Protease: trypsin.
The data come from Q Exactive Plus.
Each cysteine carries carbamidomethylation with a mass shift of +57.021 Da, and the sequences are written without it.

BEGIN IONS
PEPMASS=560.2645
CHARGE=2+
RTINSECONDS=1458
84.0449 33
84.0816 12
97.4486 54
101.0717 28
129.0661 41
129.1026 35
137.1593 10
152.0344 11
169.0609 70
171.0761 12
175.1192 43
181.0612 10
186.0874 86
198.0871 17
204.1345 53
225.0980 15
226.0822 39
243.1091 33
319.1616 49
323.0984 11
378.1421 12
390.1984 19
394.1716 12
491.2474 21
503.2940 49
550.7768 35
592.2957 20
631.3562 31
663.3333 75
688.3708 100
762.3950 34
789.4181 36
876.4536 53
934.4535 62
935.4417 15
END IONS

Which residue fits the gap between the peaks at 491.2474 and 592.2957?
For a gap of 101.0483, the match is threonine (T), with residue mass 101.0477.

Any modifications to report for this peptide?
Yes, it is modified: deamidation on N10.

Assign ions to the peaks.
- 186.0874: b2
- 663.3333: y7
- 169.0609: b2-NH3
- 934.4535: y10
- 204.1345: y2
- 319.1616: y3
- 226.0822: b3-NH3
- 129.1026: y1-H2O
- 762.3950: y8
- 84.0449: Q-NH3 immonium
- 243.1091: b3
- 101.0717: Q immonium
- 491.2474: y5
- 592.2957: y6
- 390.1984: y4
- 225.0980: b3-H2O
- 84.0816: K-NH3 immonium

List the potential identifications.
GQGDVATTAN[Deamidated]GK (firm)

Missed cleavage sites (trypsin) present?
None were missed.

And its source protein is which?
C-Jun-amino-terminal kinase-interacting protein 3 (Mapk8ip3, Q9ESN9), residues 875 to 886 (other genes whose proteins hold it: 1).

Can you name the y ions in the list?
y2, y3, y4, y5, y6, y7, y8 and y10.